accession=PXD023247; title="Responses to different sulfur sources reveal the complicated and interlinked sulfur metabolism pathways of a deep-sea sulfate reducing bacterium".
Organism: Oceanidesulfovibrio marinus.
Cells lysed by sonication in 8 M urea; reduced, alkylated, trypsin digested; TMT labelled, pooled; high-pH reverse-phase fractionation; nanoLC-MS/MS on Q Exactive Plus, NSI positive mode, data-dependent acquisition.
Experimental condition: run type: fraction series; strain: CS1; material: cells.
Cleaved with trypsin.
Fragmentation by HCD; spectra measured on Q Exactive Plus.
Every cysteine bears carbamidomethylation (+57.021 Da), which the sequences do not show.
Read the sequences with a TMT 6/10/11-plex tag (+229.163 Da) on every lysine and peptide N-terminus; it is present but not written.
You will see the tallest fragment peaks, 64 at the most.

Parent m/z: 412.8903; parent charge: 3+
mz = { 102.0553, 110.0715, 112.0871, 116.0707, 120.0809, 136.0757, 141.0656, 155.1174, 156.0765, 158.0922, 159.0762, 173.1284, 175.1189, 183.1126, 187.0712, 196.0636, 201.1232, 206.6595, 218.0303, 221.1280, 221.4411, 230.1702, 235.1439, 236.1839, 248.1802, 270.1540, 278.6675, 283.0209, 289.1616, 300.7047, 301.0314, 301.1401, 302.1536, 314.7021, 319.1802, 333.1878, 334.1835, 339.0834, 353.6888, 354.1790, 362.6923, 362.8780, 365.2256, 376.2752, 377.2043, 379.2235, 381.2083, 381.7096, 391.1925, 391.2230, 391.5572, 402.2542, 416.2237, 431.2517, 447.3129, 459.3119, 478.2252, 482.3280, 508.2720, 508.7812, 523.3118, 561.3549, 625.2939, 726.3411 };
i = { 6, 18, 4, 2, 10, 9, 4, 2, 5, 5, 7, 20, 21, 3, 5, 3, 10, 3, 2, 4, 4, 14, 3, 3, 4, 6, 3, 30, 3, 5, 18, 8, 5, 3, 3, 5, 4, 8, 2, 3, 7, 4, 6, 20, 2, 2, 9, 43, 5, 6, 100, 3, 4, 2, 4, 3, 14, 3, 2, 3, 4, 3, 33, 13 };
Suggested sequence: RIEEM(ox)ASR
Match probability: 90%
Runners-up: nothing close
Modifications: oxidation on M5; Formula: C47[13C]4H90N15[15N]O17S; Calculated mass: 1235.6495 Da; Bonds covered: 4 of 7; Protein: Uncharacterized protein (DQK91_08585, A0A6P1ZIJ4); Neutral mass: 1235.649 Da; Order not shown by the fragments: R1-E3, A6-S7
Explained peaks: 102.0553 is imm E | 112.0871 is imm R-17 | 158.0922 is y1-17 | 175.1189 is y1 | 230.1702 is intact tag | 314.7021 is b3(2+) | 333.1878 is y3 | 379.2235 is b4(2+) | 391.5572 is parent-64(3+) | 416.2237 is y4-64 | 482.3280 is b2-17